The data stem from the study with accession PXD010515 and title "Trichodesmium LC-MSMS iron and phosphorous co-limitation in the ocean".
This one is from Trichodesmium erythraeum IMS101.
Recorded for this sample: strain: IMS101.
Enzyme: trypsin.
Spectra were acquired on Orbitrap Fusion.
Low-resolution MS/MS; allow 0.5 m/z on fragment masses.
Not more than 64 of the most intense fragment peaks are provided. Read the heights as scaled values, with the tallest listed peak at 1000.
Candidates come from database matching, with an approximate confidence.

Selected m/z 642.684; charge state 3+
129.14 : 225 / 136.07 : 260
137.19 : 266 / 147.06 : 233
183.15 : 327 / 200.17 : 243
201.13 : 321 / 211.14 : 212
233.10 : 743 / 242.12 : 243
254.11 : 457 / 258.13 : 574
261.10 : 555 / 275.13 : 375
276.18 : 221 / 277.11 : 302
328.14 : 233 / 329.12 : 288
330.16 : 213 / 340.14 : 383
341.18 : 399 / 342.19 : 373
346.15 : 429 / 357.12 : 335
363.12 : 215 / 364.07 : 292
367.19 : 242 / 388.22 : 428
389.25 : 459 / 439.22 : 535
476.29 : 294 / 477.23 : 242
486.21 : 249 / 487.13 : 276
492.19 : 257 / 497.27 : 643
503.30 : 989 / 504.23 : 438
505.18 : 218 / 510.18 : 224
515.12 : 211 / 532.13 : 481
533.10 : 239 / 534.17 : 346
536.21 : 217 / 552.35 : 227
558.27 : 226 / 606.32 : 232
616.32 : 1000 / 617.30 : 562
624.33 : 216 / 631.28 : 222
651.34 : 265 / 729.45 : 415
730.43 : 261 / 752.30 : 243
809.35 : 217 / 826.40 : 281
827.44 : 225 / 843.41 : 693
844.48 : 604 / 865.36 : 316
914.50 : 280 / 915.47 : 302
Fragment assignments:
mz,ion
147.06,y1
275.13,y2
388.22,y3
503.30,y4
616.32,y5
729.45,y6
843.41,y7
914.50,y8
261.10,b2
865.36,b7
486.21,y4-NH3
233.10,a2
346.15,a3
826.40,b14^2 or y7-NH3
504.23,y4 13C
Best hit: IFIQSFEFANLIDLQK
Assignment confidence: 99%
Runners-up: nothing close
Calculated mass: 1925.0299 Da
Matched intensity: 33%
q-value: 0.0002
Protein: glycerophosphodiester phosphodiesterase (Tery_2777, Q110W5)
Taxon: Trichodesmium erythraeum
Neutral mass: 1925.030 Da